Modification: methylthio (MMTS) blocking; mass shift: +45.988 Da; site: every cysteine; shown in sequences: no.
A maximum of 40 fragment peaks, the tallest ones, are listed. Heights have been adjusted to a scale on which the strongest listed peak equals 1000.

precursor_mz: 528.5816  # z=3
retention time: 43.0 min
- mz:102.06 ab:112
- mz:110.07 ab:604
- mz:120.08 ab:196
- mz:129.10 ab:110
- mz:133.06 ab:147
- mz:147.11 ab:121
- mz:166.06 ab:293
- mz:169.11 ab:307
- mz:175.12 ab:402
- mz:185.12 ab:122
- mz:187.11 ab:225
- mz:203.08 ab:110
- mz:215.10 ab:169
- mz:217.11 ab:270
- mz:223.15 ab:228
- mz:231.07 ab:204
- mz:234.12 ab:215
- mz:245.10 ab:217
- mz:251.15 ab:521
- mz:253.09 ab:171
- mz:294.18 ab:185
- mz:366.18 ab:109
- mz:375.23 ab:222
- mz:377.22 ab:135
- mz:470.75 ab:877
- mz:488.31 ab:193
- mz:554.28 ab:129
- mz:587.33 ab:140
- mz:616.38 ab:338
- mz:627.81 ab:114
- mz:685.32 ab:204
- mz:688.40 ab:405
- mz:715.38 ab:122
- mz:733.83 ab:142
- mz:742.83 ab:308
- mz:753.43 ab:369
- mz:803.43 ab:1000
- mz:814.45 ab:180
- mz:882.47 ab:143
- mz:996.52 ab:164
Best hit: VDDEENEHQLSLR [0.99]
Modified residues: none | Chemical formula: C64H102N20O27 | Monoisotopic mass: 1582.7223 Da | Matched intensity: 36% | Neutral mass: 1582.723 Da | Order not fixed by the main ion series: Q9-L10, S11-L12
Fragment annotation: [(102.06, "Imm-E"), (110.07, "Imm-H"), (175.12, "y1"), (187.11, "a2"), (215.10, "b2"), (375.23, "y3"), (554.28, "y9-H2O++"), (616.38, "y5"), (627.81, "y10++"), (685.32, "y11++"), (733.83, "y12-H2O++"), (742.83, "y12++"), (753.43, "y6"), (882.47, "y7"), (996.52, "y8")]

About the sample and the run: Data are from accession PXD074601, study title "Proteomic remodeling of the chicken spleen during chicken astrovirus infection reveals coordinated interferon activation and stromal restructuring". Organism(s): Gallus gallus. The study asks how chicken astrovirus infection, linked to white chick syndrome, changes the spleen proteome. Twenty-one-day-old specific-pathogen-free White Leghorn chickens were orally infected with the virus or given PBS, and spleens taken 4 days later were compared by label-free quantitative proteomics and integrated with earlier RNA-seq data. Experimental condition: strain: specific-pathogen-free White Leghorn; material: spleen; time: 4 days post-infection. The proteins were cleaved with trypsin. Instrument | Q Exactive.